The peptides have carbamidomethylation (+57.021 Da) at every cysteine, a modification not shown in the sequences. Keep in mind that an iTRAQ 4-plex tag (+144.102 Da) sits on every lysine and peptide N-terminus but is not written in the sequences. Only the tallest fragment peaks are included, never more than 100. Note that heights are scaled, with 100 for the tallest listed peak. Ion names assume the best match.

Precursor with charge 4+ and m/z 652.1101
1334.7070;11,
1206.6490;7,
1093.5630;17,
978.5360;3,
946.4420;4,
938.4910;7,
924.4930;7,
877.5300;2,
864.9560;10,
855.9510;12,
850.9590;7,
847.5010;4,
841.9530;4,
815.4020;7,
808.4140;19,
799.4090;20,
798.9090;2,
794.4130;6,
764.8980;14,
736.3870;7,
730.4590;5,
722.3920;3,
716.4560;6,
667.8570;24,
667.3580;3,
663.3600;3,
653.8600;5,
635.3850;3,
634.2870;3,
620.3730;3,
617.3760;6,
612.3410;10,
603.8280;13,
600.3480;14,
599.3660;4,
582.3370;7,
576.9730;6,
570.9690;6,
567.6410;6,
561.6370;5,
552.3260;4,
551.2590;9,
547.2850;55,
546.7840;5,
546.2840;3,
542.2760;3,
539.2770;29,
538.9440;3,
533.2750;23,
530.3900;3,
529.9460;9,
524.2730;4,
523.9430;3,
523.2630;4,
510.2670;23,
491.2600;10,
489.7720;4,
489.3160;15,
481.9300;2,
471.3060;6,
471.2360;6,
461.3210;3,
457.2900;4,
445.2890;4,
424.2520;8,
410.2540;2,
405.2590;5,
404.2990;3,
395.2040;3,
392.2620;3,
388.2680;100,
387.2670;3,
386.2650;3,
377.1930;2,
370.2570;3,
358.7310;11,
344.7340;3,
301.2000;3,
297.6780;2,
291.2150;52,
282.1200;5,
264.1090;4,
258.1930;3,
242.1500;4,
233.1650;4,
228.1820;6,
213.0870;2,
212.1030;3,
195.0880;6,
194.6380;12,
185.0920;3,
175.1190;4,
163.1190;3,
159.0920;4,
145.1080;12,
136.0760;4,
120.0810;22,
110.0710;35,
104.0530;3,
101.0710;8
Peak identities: y1 +K 291.22, y2 +P 388.27, y2(2+) 194.64, y3 +T 489.32, y4 +Q 617.38, y5 +L 730.46, y6 +F 877.53, b1 +L 258.19, b2 +K 530.39, b4 +GE 716.46, b4(2+) 358.73, b5 +M 847.50, b5(2+) 424.25, b6 +M 978.54, b6(2+) 489.77, b7 +D 1093.56, b7(2+) 547.29, b8 +L 1206.65, b8(2+) 603.83, b9 +Q 1334.71, b9(2+) 667.86, b10(2+) +H 736.39, b10(3+) 491.26, b11(2+) +G 764.90, b11(3+) 510.27, b12(2+) +S 808.41, b12(3+) 539.28, b13(2+) +L 864.96, b13(3+) 576.97, b14(2+) +F 938.49, y2-H2O 370.26, y3-H2O 471.31, y4-H2O 599.37, y4-NH3 600.35, b12-H2O(2+) 799.41, b13-H2O(2+) 855.95, internal HG 195.09, internal LQ 242.15, internal HGS-H2O 264.11, internal HGS 282.12, internal HGSL 395.20, imm Q 101.07, imm M 104.05, imm H 110.07, imm F 120.08, tag ion 145.11
Interpretation: LKGEMMDLQHGSLFLQTPK (99%)
PTMs: only the fixed ones
Chemical formula: C108[13C]9H193N28[15N]3O31S2
Theoretical neutral mass: 2604.4133 Da
Cleavages seen: 17 of 18
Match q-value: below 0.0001
Taxon: Mus musculus
Residues the ladder does not order: G3-E4

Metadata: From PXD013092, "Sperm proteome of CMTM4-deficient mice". Species of origin: Mus musculus. Sample details: material: sperm; itraq mix: Cmtm4 knockout and wild type. Protease for the digest: trypsin. Acquired on Q Exactive.